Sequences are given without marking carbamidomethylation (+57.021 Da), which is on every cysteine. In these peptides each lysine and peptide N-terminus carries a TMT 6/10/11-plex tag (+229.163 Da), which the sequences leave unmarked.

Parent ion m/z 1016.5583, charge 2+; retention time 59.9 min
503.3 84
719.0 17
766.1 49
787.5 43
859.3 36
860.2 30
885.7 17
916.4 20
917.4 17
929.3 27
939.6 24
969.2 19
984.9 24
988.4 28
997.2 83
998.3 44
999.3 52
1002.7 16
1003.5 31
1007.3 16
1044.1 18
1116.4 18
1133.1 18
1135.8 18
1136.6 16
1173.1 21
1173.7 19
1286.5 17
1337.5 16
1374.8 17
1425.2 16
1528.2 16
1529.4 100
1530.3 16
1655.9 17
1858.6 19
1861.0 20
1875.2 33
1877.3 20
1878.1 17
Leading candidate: AKEEQELQDIQSR (prob. 0.99)
Elemental formula: C80[13C]8H148N22[15N]2O30 | Monoisotopic mass: 2031.1002 Da | Backbone bonds with an ion: 8 of 12 | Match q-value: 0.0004 | Measured neutral mass: 2031.102 Da | Order taken from the database: A1-K2, Q8-D9, I10-S12
Peak annotations:
  503.3 y(4)
  787.5 b(3)
  859.3 y(7)
  916.4 b(4)
  929.3 b(12)++
  988.4 y(8)
  1007.3 parent-H2O++
  1116.4 y(9)
  1173.7 b(6)
  1286.5 b(7)
  1374.8 y(11)

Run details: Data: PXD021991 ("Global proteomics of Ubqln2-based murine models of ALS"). Organisms in this study: Homo sapiens and Mus musculus. The study asks how loss or mutation of the proteasome shuttle UBQLN2, linked to familial ALS/FTD, changes the proteome of mouse neural tissue. This dataset is one TMT10-plex of hippocampus from Ubqln2 knockout and wild-type littermate male mice. It was split into 12 high-pH reversed-phase fractions, each analysed by SPS-MS3. Sample conditions: material: hippocampus; tmt channels: Ubqln2 knockout and wild type littermates mixed; method: TMT10-plex SPS-MS3, Orbitrap Fusion; fraction: 9. The protein sample was treated with trypsin for digestion. Note that fragmentation was by CID. The fragment scans are low resolution (about ±0.5 m/z).